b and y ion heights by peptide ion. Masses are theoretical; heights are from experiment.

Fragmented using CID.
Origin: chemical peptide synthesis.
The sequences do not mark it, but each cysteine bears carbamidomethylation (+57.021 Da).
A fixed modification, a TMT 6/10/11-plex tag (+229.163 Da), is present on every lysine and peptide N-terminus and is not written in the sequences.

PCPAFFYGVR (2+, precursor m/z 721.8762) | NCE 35
```
274.187 [0.01] [y2]
321.174 [0.03] [y5++]
331.209 [0.05] [y3]
478.753 [0.07] [y8++]
487.254 [0.55] [b2]
494.272 [0.10] [y4]
584.306 [0.02] [b3]
641.341 [0.12] [y5]
655.344 [0.36] [b4]
788.409 [0.14] [y6]
802.412 [0.80] [b5]
859.446 [0.08] [y7]
949.480 [0.64] [b6]
956.499 [1.00] [y8]
1112.544 [0.34] [b7]
1116.530 [0.23] [y9]
1169.565 [0.43] [b8]
1268.634 [0.44] [b9]
```

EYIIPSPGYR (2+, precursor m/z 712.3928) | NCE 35
```
290.148 [0.02] [y5++]
359.213 [0.29] [b1]
451.758 [0.02] [y8++]
492.257 [0.16] [y4]
522.276 [0.41] [b2]
579.289 [0.06] [y5]
635.360 [0.82] [b3]
676.341 [0.93] [y6]
748.444 [1.00] [b4]
789.425 [0.37] [y7]
845.497 [0.03] [b5]
902.509 [0.32] [y8]
932.529 [0.30] [b6]
1065.573 [0.44] [y9]
1086.603 [0.04] [b8]
1249.667 [0.10] [b9]
```

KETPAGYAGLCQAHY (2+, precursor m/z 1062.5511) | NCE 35
```
319.140 [0.04] [y2]
390.177 [0.04] [y3]
587.428 [0.20] [b1]
603.350 [0.04] [b7++]
605.769 [0.04] [y11++]
638.869 [0.07] [b8++]
667.379 [0.15] [b9++]
678.266 [0.11] [y5]
704.819 [0.04] [y13++]
716.471 [0.15] [b2]
723.922 [0.09] [b10++]
769.341 [0.04] [y14++]
791.350 [0.07] [y6]
803.937 [0.15] [b11++]
817.518 [0.26] [b3]
848.372 [0.09] [y7]
867.966 [0.41] [b12++]
903.485 [0.70] [b13++]
914.571 [0.28] [b4]
919.409 [0.11] [y8]
972.014 [1.00] [b14++]
985.608 [0.24] [b5]
1042.630 [0.13] [b6]
1082.472 [0.04] [y9]
1139.494 [0.07] [y10]
1205.693 [0.17] [b7]
1210.531 [0.02] [y11]
1276.730 [0.22] [b8]
1307.584 [0.13] [y12]
1333.752 [0.07] [b9]
1408.631 [0.07] [y13]
1446.836 [0.22] [b10]
1537.674 [0.02] [y14]
1606.866 [0.07] [b11]
1734.925 [0.09] [b12]
1805.962 [0.17] [b13]
```

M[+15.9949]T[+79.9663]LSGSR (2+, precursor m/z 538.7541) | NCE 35
```
175.119 [0.04] [y1]
262.151 [0.02] [y2]
319.172 [0.13] [y3]
377.206 [0.02] [b1]
406.204 [0.22] [y4]
519.289 [1.00] [y5]
558.220 [0.10] [b2]
671.304 [0.02] [b3]
700.303 [0.01] [y6]
758.336 [0.05] [b4]
815.357 [0.03] [b5]
902.389 [0.01] [b6]
```

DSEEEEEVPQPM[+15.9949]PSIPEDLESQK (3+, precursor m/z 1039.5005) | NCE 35
```
376.276 [0.01] [y1]
587.811 [0.07] [y8++]
591.366 [0.01] [y3]
720.409 [0.01] [y4]
736.396 [0.12] [y11++]
833.493 [0.01] [y5]
858.440 [0.69] [y13++]
948.400 [0.03] [b6]
970.995 [0.78] [y15++]
1020.530 [0.03] [y16++]
1077.442 [0.07] [b7]
1174.615 [0.33] [y8]
1176.511 [1.00] [b8]
1401.622 [0.25] [b10]
1471.784 [0.06] [y11]
1645.710 [0.03] [b12]
1942.879 [0.01] [b15]
```

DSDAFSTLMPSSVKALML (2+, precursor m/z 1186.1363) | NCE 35
```
345.197 [0.04] [b1]
432.229 [0.04] [b2]
547.256 [0.48] [b3]
618.293 [0.19] [b4]
765.362 [0.25] [b5]
803.959 [0.03] [y13++]
804.521 [0.16] [y5]
852.394 [0.15] [b6]
903.590 [0.05] [y6]
913.012 [0.16] [y15++]
953.441 [0.23] [b7]
963.008 [0.39] [b14++]
970.525 [0.01] [y16++]
990.622 [0.08] [y7]
998.527 [0.53] [b15++]
1014.041 [0.03] [y17++]
1055.069 [1.00] [b16++]
1066.525 [0.54] [b8]
1077.654 [0.06] [y8]
1120.589 [0.68] [b17++]
1174.707 [0.56] [y9]
1197.566 [0.37] [b9]
1294.619 [0.01] [b10]
1305.747 [0.36] [y10]
1381.651 [0.03] [b11]
1418.831 [0.10] [y11]
1468.683 [0.01] [b12]
1519.879 [0.09] [y12]
1567.751 [0.04] [b13]
1606.911 [0.12] [y13]
1753.979 [0.04] [y14]
1825.016 [0.14] [y15]
```

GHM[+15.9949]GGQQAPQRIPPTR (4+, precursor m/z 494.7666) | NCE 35
```
212.629 [0.17] [b2++]
286.147 [0.33] [b3++]
314.657 [0.17] [b4++]
343.168 [0.17] [b5++]
407.197 [0.25] [b6++]
424.251 [1.00] [b2]
465.237 [0.17] [b11+++]
470.272 [0.42] [y4]
471.227 [0.33] [b7++]
482.788 [0.42] [y8++]
502.931 [0.08] [b12+++]
506.745 [0.08] [b8++]
518.307 [0.67] [y9++]
582.336 [0.75] [y10++]
583.356 [0.17] [y5]
601.316 [0.08] [b15+++]
646.365 [0.42] [y11++]
674.876 [0.50] [y12++]
703.387 [0.75] [y13++]
```